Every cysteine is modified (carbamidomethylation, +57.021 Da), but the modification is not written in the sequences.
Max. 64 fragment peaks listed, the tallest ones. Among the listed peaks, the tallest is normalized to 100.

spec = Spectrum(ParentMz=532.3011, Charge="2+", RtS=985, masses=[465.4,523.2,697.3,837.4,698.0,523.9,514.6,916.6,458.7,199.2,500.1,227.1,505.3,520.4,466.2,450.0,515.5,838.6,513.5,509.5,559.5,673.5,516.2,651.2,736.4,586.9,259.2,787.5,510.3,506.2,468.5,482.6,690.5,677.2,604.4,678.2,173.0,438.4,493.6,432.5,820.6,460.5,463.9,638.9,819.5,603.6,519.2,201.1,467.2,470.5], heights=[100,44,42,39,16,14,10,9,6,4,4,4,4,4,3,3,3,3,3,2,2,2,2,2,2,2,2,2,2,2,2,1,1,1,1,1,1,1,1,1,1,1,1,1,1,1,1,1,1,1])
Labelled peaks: 505.3 -> y4, 837.4 -> y7 +TK(+4.03)V, 227.1 -> b2 +LI, 559.5 -> b5 +TK(+4.03)V, 673.5 -> b6 +N, 916.6 -> b8 +NE, 199.2 -> a2, 523.2 -> prec-H2O++, 506.2 -> y4 13C
Proposed peptide: LITK(+4.03)VNNEE (0.99)
Formula: C45H74[2H]4N12O17
Theoretical neutral mass: 1062.5859 Da
Matched intensity: 31%
Cleavages seen: 4 of 8
Protein match: Uncharacterized membrane protein YML131W (YML131W, Q03102)
Protein positions: 357-365
Protein's organism: Saccharomyces cerevisiae

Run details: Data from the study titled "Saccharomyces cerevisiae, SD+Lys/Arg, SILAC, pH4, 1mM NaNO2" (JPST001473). Sample: Saccharomyces cerevisiae. The study asks how nitrite-derived reactive nitrogen species impair yeast ethanol fermentation, focusing on tyrosine nitration of pyruvate decarboxylase Pdc1. For proteomics, a SILAC design was used: light-labelled untreated cells and heavy-labelled cells treated with 1 mM acidified nitrite for 1 h were mixed, separated by SDS-PAGE, and the gel slices were digested and analysed to find nitrated or aminotyrosine peptides. Sample details: material: whole cells; medium: SD medium pH 4.0 with arginine and lysine; time: 1 h; extract: SDS-PAGE gel slice, trypsin digest; silac mix: light untreated control and heavy 1 mM NaNO2. The protein sample was treated with trypsin for digestion. Fragmentation: CID; instrument: LTQ Orbitrap. Low-resolution MS/MS; allow 0.5 m/z on fragment masses.